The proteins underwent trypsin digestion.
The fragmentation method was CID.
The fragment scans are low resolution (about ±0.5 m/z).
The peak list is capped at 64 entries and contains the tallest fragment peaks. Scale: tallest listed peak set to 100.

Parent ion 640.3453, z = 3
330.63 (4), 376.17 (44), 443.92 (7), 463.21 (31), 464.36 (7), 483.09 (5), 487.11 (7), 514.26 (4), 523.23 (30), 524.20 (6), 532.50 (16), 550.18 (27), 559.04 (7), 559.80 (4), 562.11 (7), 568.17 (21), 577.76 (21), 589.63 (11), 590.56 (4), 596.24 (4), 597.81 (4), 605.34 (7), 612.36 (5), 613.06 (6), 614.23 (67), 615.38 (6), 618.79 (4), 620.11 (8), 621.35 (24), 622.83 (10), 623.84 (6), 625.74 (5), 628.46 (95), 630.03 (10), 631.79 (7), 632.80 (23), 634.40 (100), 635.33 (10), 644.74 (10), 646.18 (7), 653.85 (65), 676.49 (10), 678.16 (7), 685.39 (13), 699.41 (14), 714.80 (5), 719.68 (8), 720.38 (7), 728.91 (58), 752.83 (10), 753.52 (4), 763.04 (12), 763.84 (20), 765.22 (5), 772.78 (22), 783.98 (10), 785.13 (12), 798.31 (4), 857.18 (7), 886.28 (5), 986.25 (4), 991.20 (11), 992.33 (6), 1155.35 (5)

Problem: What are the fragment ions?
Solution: 376.17: y1+ +K[+229.1629], 463.21: y2+ +S, 550.18: y3+ +S, 678.16: y4+ +Q, 765.22: y5+ +S, 991.20: b7+, 577.76: b8++ +Y, 621.35: b9++ +S, 685.39: b10++ +Q, 728.91: b11++ +S, 772.78: b12++ +S, 614.23: y9-H2O++, 676.49: b10-H2O++, 719.68: b11-H2O++, 634.40: prec-H2O+++, 464.36: y2+ isotope, 992.33: b7+ isotope

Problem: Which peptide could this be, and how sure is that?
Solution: [+229.1629]-LMLSTSEYSQSSK[+229.1629] (99%)

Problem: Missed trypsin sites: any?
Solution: None were missed.